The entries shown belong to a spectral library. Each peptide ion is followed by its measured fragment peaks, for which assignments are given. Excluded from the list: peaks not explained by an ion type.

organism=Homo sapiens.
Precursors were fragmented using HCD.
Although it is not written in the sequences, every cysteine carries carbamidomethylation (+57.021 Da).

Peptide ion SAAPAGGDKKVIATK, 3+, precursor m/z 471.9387
129.10|0.51 = y1-18,130.09|0.13 = y1-17,
131.08|0.93 = a2,141.10|0.28 = int. AP-28,
147.11|0.14 = y1,159.08|1.00 = b2,
169.10|0.18 = int. AP,230.11|0.14 = b3,
248.16|0.14 = y2,319.20|0.13 = y3,
395.57|0.31 = y12^3,398.17|0.15 = int. PAGGD,
508.81|0.19 = y10^2,544.33|0.25 = y11^2,
583.85|0.07 = y12-18^2,592.85|0.63 = y12^2,
628.37|0.25 = y13^2,1016.60|0.07 = y10
P(correct): 90%

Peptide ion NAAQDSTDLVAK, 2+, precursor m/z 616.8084
101.07|0.28 = immonium Q,129.10|1.00 = y1-18,
130.09|0.37 = y1-17,147.11|0.73 = y1,
158.09|0.89 = a2,186.09|0.86 = b2,
201.12|0.28 = y2-17,218.15|0.34 = y2,
240.10|0.26 = b3-17,257.13|0.30 = b3,
317.22|0.18 = y3,733.41|0.22 = y7,
848.44|0.34 = y8,959.47|0.18 = y9-17,
1047.53|0.23 = y10
P(correct): 99%

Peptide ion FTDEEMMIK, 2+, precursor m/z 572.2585
102.06|0.04 = immonium E,120.08|1.00 = immonium F,
129.10|0.19 = y1-18,130.09|0.10 = y1-17,
147.11|0.16 = y1,217.08|0.03 = int. TD,
221.13|0.22 = a2,245.08|0.05 = int. DE,
249.12|0.07 = b2,260.20|0.07 = y2,
374.12|0.15 = int. DEE,391.24|0.06 = y3,
505.16|0.09 = int. DEEM,522.28|0.06 = y4,
780.36|0.05 = y6,895.39|0.13 = y7,
996.44|0.08 = y8
P(correct): 99%